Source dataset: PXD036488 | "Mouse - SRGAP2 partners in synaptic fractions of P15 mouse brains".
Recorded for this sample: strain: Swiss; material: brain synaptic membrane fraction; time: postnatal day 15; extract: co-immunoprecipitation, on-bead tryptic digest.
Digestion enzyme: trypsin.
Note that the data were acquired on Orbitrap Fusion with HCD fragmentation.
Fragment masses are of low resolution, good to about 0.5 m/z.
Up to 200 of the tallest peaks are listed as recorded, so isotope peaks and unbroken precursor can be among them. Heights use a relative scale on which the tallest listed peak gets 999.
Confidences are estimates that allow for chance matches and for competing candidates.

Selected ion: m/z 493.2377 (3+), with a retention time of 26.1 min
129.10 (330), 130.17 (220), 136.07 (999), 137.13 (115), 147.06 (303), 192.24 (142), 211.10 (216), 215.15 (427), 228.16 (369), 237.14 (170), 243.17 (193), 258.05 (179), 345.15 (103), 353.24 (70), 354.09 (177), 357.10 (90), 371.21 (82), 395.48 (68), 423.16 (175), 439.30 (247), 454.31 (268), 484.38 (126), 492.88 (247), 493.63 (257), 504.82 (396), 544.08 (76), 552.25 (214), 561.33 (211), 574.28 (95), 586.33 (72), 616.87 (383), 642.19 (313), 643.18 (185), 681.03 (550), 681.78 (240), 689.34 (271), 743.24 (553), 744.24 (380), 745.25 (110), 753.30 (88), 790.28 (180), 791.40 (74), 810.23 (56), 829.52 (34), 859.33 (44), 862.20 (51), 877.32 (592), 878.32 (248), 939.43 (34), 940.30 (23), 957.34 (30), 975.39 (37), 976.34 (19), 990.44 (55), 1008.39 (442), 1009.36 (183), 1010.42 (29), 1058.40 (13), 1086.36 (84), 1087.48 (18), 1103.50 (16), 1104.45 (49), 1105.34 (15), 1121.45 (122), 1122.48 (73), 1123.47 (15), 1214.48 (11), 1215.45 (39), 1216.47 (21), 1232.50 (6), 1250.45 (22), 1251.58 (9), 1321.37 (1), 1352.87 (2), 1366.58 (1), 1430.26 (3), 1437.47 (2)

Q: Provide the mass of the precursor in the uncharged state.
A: 1476.691 Da, the result of (m/z minus 1.00728) times 3.

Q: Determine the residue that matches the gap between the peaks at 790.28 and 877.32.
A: Subtraction gives 87.04, which matches the residue mass of serine (S) (87.03).

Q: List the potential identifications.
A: VQELMSTHEFEK, 99%

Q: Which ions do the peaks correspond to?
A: 129.10 y1-H2O, 147.06 y1, 211.10 b2-NH3, 228.16 b2, 258.05 y2-H2O or y6-H2O³⁺, 345.15 y5²⁺ or b6²⁺, 357.10 b3, 423.16 y3, 439.30 y7²⁺, 504.82 y8²⁺, 552.25 y4, 561.33 y9²⁺, 616.87 y10-H2O²⁺, 689.34 y5, 790.28 y6, 791.40 y6 isotope, 859.33 y7-H2O, 877.32 y7, 878.32 y7 isotope, 990.44 y8-H2O, 1008.39 y8, 1009.36 y8 isotope, 1104.45 y9-NH3, 1105.34 y9-NH3 isotope, 1121.45 y9, 1122.48 y9 isotope, 1250.45 y10, 1251.58 y10 isotope

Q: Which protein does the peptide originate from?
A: Microtubule-associated tumor suppressor candidate 2 homolog (Mtus2, Q3UHD3), residues 1151 to 1162.

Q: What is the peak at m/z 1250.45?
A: For m/z 1250.45, the assignment is y10: the last 10 residues (ELMSTHEFEK), charge 1+.

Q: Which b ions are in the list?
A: b2 and b3.

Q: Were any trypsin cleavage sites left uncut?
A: Zero.